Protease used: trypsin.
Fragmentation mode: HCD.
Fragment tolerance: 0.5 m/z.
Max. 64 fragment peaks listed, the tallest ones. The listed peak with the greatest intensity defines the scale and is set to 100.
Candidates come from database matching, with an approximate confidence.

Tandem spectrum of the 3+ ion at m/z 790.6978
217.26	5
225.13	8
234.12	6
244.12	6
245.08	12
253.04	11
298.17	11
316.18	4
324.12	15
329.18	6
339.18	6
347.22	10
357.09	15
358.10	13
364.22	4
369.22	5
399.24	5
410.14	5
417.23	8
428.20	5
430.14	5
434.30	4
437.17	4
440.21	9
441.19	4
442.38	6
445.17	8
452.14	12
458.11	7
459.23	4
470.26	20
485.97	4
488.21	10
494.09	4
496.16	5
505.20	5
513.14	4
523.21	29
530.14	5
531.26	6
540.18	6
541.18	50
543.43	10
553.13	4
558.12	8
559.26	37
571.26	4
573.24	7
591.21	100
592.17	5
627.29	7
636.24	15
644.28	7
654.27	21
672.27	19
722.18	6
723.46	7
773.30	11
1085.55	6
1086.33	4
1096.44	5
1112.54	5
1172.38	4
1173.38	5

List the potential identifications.
1. DHAIEM(ox)GSEADIPEHPMVFTK - confident, 98%

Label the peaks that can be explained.
225.13 a2+
253.04 b2+
324.12 b3+
357.09 b6++
437.17 b4+
543.43 y9++
591.21 y10-H2O++ or y10-NH3++
1085.55 y9+
1112.54 b20++
1172.38 b11+

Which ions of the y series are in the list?
y9.

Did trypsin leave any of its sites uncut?
It has none.